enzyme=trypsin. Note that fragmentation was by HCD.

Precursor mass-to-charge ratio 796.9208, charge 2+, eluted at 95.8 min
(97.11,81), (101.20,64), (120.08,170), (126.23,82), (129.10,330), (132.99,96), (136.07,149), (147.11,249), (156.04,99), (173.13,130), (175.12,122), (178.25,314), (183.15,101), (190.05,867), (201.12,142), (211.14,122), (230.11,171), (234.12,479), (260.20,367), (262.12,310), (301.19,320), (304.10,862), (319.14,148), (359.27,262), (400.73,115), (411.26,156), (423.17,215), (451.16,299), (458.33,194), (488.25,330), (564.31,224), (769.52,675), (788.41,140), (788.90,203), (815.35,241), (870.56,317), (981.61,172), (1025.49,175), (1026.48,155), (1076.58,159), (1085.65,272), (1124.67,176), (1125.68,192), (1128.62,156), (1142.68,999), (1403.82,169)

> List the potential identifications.
[Acetyl]-M[Oxidation]NFGSQTPTIVVLK
P(correct): 99%
Other candidates: none in contention

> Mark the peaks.
147.11 y1 | 260.20 y2 | 359.27 y3 | 458.33 y4 | 769.52 y7 | 870.56 y8 | 1085.65 y10 | 1142.68 y11 | 190.05 b1 | 304.10 b2 | 451.16 b3 | 129.10 y1-H2O | 981.61 y9-NH3 | 1124.67 y11-H2O | 423.17 a3 | 788.41 p-NH3²⁺ | 230.11 internal QT | 234.12 internal NF-CO | 262.12 internal NF | 319.14 internal NFG | 411.26 internal PTIV | 120.08 immonium F | 1125.68 y11-H2O isotope

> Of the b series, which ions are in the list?
b1, b2 and b3.

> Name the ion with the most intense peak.
m/z: 1142.68 | Ion: y11 | Description: the last 11 residues (GSQTPTIVVLK), charge 1+

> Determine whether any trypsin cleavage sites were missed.
No site was missed.

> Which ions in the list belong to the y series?
y1, y2, y3, y4, y7, y8, y10 and y11.